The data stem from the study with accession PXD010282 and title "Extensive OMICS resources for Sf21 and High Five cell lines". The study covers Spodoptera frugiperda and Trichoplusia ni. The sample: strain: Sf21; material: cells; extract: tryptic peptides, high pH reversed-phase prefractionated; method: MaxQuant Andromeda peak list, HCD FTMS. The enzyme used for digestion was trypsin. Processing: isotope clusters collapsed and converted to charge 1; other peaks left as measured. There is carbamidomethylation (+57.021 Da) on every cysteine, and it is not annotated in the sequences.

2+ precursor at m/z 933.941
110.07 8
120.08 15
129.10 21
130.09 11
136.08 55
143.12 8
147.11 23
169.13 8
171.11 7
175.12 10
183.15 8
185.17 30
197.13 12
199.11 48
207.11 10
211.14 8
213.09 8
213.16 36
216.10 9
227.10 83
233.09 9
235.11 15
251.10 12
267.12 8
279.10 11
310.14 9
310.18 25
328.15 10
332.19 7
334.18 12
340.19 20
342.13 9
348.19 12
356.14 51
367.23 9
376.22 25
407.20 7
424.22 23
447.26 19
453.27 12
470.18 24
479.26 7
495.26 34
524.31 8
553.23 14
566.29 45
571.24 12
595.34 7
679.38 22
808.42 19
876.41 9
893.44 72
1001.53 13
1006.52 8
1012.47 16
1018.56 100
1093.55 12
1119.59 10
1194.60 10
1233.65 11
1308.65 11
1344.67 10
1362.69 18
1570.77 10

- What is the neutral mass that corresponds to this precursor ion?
  The neutral mass is 1865.867 Da, from (m/z − 1.00728) × 2.

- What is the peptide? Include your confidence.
  YDPEENTPLELAANYK (confident)

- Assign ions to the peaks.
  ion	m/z
y(9)+	1018.56
imm Y	136.08
internal-PEE	356.14
y(5)+	566.29
y(4)+	495.26
y(2)+	310.18
internal-PEEN	470.18
y(1)+	147.11
y(3)+	424.22
y(6)+	679.38
y(1)-H2O+	129.10
internal-PLE	340.19
y(7)+	808.42
y(12)+	1362.69
y(9)-NH3+	1001.53
a(2)+	251.10
internal-PLEL	453.27
internal-PEENT	571.24
b(2)+	279.10
y(11)+	1233.65
y(1)-NH3+	130.09
y(14)-H2O+	1570.77
y(12)-H2O+	1344.67
internal-DPE	342.13
internal-PLELA	524.31
internal-PLELAA	595.34
y(3)-NH3+	407.20

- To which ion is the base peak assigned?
  Ion: y(9)+. m/z: 1018.56. Corresponds to the last 9 residues (PLELAANYK), charge 1+.

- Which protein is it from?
  SFRICE_002808 (SFRICE_002808, A0A2H1WEK3, Spodoptera frugiperda), residues 82 to 97; the same sequence is also encoded elsewhere (other genes: 1).